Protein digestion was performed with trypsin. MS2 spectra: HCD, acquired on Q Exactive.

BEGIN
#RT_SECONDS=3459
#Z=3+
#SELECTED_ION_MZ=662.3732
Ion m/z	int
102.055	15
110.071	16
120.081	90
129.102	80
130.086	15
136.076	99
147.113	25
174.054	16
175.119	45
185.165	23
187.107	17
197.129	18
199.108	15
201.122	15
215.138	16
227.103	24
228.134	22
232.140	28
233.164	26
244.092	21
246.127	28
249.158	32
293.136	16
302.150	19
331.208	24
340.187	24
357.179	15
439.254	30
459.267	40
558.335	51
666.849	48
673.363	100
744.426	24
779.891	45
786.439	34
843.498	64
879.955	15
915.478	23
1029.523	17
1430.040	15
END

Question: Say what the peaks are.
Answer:
m/z 175.12: y1
m/z 232.14: y2
m/z 331.21: y3
m/z 459.27: y4
m/z 558.34: y5
m/z 673.36: y6
m/z 786.44: y7
m/z 1029.52: y9
m/z 744.43: b6
m/z 843.50: b7
m/z 249.16: a2
m/z 199.11: int PE-28
m/z 227.10: int PE
m/z 228.13: int IN
m/z 244.09: int NE
m/z 340.19: int PEI
m/z 357.18: int INE
m/z 439.25: int PEIV
m/z 102.06: immonium E
m/z 136.08: immonium Y

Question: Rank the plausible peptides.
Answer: LYKPEIVINELDVQVGR - confident, 99%

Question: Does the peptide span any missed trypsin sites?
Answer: There are none.

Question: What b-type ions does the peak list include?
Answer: b6 and b7.

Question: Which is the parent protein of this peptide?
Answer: Midasin (Mdn1, A2ANY6), residues 611 to 627.

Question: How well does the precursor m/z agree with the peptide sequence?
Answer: By calculation the m/z is 662.3737, which means an error of -0.8 ppm.